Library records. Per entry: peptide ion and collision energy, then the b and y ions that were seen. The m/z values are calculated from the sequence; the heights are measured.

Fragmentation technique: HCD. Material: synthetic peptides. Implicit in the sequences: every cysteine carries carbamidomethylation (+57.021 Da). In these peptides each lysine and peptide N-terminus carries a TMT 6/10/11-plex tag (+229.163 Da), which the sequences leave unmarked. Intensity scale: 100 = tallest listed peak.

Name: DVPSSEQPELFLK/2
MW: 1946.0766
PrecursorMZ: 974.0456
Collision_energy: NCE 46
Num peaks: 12
345.197 100 b1
376.276 15 y1
444.266 22 b2
489.360 8 y2
541.318 3 b3
628.350 4 b4
636.428 5 y3
715.382 4 b5
749.512 3 y4
844.425 5 b6
972.484 3 b7
975.608 2 y6

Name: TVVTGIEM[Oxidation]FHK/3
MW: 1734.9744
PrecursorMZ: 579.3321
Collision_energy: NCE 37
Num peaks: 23
257.171 67 y2(2+)
330.705 22 y3(2+)
331.218 15 b1
376.276 100 y1
404.223 11 y4(2+)
430.286 27 b2
468.744 6 y5(2+)
513.335 92 y2
525.286 2 y6(2+)
529.355 35 b3
553.797 3 y7(2+)
604.321 3 y8(2+)
630.402 21 b4
653.855 1 y9(2+)
660.403 38 y3
680.860 2 b10(2+)
687.424 97 b5
800.508 35 b6
807.438 4 y4
929.551 35 b7
936.481 3 y5
1076.586 5 b8
1223.654 2 b9

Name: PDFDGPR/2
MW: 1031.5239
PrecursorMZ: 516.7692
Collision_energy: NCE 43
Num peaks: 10
175.119 24 y1
272.172 4 y2
329.193 100 y3
442.250 26 b2
444.220 1 y4
589.318 5 b3
591.289 13 y5
704.345 26 b4
706.315 2 y6
761.367 8 b5

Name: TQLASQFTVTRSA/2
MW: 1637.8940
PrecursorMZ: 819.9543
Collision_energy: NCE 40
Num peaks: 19
331.218 63 b1
333.188 13 y3
434.236 19 y4
459.276 100 b2
533.304 14 y5
572.361 75 b3
634.352 12 y6
643.398 67 b4
730.430 50 b5
731.914 9 b11(2+)
781.420 15 y7
858.488 58 b6
909.479 12 y8
996.511 29 y9
1005.557 17 b7
1067.548 33 y10
1106.604 12 b8
1180.632 17 y11
1308.691 24 y12

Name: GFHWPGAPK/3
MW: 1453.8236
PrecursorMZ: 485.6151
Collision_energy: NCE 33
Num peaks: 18
237.168 13 y2(2+)
272.686 1 y3(2+)
286.163 17 b3(2+)
287.192 2 b1
349.724 41 y5(2+)
376.276 10 y1
379.203 27 b4(2+)
427.729 9 b5(2+)
434.260 19 b2
442.763 3 y6(2+)
456.240 11 b6(2+)
473.328 85 y2
491.758 5 b7(2+)
544.366 10 y3
571.319 100 b3
601.387 27 y4
698.440 54 y5
757.398 15 b4

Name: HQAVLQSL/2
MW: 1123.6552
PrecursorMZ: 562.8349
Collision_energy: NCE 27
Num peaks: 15
132.102 9 y1
219.134 35 y2
333.200 78 b4(2+)
347.193 20 y3
367.229 6 b1
389.742 50 b5(2+)
453.772 100 b6(2+)
460.277 9 y4
495.288 6 b2
497.288 46 b7(2+)
559.345 1 y5
566.325 18 b3
665.393 47 b4
778.477 41 b5
906.536 13 b6

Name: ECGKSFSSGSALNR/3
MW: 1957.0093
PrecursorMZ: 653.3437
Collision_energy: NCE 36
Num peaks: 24
175.119 100 y1
289.162 11 y2
359.213 37 b1
467.265 16 b4(2+)
473.283 5 y4
510.781 26 b5(2+)
519.243 16 b2
560.315 11 y5
584.315 16 b6(2+)
617.337 21 y6
627.831 21 b7(2+)
671.347 16 b8(2+)
699.858 26 b9(2+)
704.369 26 y7
720.394 26 y12(2+)
743.374 68 b10(2+)
778.893 84 b11(2+)
791.401 37 y8
800.409 47 y13(2+)
835.435 37 b12(2+)
892.456 63 b13(2+)
938.469 16 y9
1020.555 16 b5
1025.501 26 y10

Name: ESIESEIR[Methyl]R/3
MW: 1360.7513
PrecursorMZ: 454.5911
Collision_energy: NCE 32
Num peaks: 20
175.119 56 y1
229.664 100 y3(2+)
294.185 4 y4(2+)
337.701 95 y5(2+)
345.236 4 y2
359.213 16 b1
402.222 6 y6(2+)
446.245 60 b2
458.320 7 y3
458.764 6 y7(2+)
502.280 27 y8(2+)
559.329 54 b3
587.362 3 y4
594.327 40 b8(2+)
674.394 6 y5
688.371 49 b4
775.404 14 b5
803.437 4 y6
904.446 30 b6
1017.530 3 b7

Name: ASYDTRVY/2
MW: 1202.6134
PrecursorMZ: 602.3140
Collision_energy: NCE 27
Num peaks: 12
182.081 2 y1
281.150 2 y2
301.207 3 b1
388.239 2 b2
437.251 1 y3
462.243 15 b6(2+)
511.777 6 b7(2+)
538.298 91 y4
551.303 3 b3
666.330 100 b4
767.377 3 b5
903.421 4 y7

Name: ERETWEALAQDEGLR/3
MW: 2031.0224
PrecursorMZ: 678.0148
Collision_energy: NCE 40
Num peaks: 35
175.119 73 y1
258.161 14 b2(2+)
288.203 6 y2
322.682 9 b3(2+)
345.224 54 y3
359.213 25 b1
373.206 10 b4(2+)
466.245 12 b5(2+)
474.267 100 y4
515.314 4 b2
530.767 97 b6(2+)
566.285 74 b7(2+)
589.294 25 y5
622.827 44 b8(2+)
644.357 7 b3
658.346 24 b9(2+)
717.353 26 y6
722.375 9 b10(2+)
745.404 6 b4
779.889 35 b11(2+)
788.390 70 y7
837.416 5 y14(2+)
844.410 5 b12(2+)
872.921 6 b13(2+)
901.474 32 y8
929.463 5 b14(2+)
931.484 8 b5
972.511 38 y9
1060.526 33 b6
1101.553 18 y10
1131.563 24 b7
1244.647 6 b8
1315.684 5 b9
1388.680 5 y12
1517.723 3 y13

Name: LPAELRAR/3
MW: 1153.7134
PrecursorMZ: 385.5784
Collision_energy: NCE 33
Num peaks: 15
175.119 11 y1
201.632 1 y3(2+)
246.156 9 y2
258.174 100 y4(2+)
343.254 56 b1
358.214 1 y6(2+)
402.257 1 y3
406.741 60 y7(2+)
440.307 3 b2
490.808 1 b7(2+)
511.344 21 b3
515.341 2 y4
640.387 22 b4
715.421 1 y6
812.474 5 y7

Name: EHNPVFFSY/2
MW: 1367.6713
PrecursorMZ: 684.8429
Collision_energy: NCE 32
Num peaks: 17
182.081 9 y1
269.113 19 y2
354.187 79 b4(2+)
359.213 5 b1
403.722 100 b5(2+)
416.182 4 y3
477.256 32 b6(2+)
496.272 22 b2
550.790 3 b7(2+)
563.250 1 y4
594.306 2 b8(2+)
610.315 84 b3
707.367 11 b4
759.371 2 y6
806.436 33 b5
953.504 20 b6
1100.573 3 b7

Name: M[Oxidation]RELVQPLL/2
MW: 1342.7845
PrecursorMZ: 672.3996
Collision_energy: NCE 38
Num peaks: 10
245.186 35 y2
342.239 90 y3
388.220 10 b4(2+)
437.755 15 b5(2+)
501.784 100 b6(2+)
550.310 60 b7(2+)
606.852 30 b8(2+)
874.502 10 b5
967.594 10 y8
1002.560 25 b6